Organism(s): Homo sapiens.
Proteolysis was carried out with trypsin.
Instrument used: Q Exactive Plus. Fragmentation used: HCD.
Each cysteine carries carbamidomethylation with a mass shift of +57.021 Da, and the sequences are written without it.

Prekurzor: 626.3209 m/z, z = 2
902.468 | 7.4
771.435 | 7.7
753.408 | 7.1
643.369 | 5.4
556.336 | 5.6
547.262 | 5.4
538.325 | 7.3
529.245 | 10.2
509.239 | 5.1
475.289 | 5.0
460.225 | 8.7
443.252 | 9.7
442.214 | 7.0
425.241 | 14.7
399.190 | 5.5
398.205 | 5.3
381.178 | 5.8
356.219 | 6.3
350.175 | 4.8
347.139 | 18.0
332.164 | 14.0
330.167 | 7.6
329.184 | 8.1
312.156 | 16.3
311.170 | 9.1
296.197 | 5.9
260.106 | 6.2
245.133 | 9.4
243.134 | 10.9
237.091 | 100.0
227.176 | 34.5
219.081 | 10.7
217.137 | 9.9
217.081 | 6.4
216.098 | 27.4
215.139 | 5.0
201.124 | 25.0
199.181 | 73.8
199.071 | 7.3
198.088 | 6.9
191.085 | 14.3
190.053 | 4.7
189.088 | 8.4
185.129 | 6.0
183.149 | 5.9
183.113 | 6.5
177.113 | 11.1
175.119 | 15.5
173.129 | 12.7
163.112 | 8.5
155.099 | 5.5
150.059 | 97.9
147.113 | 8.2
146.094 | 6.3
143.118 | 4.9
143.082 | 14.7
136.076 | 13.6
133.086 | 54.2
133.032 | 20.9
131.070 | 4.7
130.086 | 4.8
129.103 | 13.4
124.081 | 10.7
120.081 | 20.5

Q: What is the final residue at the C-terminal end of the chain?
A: It is methionine (M).

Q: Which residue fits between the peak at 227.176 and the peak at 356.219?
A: Difference 129.043, in line with glutamate (E) (residue mass 129.043).

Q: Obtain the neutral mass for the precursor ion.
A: A neutral mass of 1250.627 Da follows from (m/z − 1.00728) × 2.

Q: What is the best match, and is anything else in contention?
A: LIESLSQMLSM
Confidence: 0.99

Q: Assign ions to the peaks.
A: 150.06 y1 | 237.09 y2 | 350.18 y3 | 227.18 b2 | 356.22 b3 | 443.25 b4 | 556.34 b5 | 643.37 b6 | 902.47 b8 | 219.08 y2-H2O | 332.16 y3-H2O | 425.24 b4-H2O | 538.33 b5-H2O | 199.18 a2 | 173.13 internal SL-CO | 183.11 internal SL-H2O | 189.09 internal ES-CO | 198.09 internal SQ-H2O | 199.07 internal ES-H2O | 201.12 internal SL | 215.14 internal IE-CO | 216.10 internal SQ | 217.08 internal ES | 217.14 internal ML-CO | 243.13 internal IE | 245.13 internal ML | 260.11 internal QM | 311.17 internal LSQ-H2O | 312.16 internal IES-H2O | 329.18 internal LSQ | 330.17 internal IES | 347.14 internal SQM | 460.23 internal LSQM